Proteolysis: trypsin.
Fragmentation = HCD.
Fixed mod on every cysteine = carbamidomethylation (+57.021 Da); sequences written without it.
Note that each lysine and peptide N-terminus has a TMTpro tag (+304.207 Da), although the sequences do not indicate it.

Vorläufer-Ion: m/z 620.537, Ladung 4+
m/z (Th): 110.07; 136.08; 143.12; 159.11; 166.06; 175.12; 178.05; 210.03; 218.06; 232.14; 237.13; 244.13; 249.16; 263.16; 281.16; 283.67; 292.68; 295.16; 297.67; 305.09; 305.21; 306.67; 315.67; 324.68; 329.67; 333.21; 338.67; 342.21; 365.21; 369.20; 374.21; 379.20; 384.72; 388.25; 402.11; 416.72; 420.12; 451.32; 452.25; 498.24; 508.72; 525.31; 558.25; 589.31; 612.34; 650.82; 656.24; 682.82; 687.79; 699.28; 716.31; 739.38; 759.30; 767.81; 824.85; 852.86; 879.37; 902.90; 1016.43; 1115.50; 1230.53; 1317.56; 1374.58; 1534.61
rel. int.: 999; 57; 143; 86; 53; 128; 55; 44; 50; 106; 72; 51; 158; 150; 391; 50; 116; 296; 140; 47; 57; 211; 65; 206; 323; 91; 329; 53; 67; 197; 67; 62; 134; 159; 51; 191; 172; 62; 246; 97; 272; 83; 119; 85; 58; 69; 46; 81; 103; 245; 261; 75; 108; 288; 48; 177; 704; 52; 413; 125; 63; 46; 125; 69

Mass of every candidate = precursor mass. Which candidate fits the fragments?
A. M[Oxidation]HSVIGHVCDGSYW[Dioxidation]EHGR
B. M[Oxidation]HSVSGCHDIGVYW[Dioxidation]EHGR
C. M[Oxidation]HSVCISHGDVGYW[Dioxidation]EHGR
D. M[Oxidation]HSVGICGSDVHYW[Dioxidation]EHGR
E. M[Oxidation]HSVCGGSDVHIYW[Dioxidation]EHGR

Result: D, M[Oxidation]HSVGICGSDVHYW[Dioxidation]EHGR. Totals of matched b and y ions: 14 for A, 11 for B, 11 for C, 23 for D and 11 for E.

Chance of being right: 90%
Fragment matches: 110.07: H immonium; 136.08: Y immonium; 175.12: y1+; 218.06: int. CG; 232.14: y2+; 237.13: int. VH; 244.13: int. SVG; 295.16: b2++; 305.09: int. CGS; 305.21: tag ion; 329.67: b3-H2O++; 338.67: b3++; 369.20: y3+; 379.20: b4-H2O++; 416.72: b5++; 420.12: int. CGSD; 452.25: b1+; 498.24: y4+; 508.72: y7++; 525.31: b2-CH4SO+; 558.25: y8++; 589.31: b2+; 612.34: b3-CH4SO+; 682.82: b10++; 687.79: y11++; 699.28: y5-NH3+; 716.31: y5+; 759.30: y12-NH3++; 767.81: y12++; 852.86: y14++; 879.37: y6+; 1016.43: y7+; 1115.50: y8+; 1230.53: y9+; 1317.56: y10+; 1374.58: y11+; 1534.61: y12+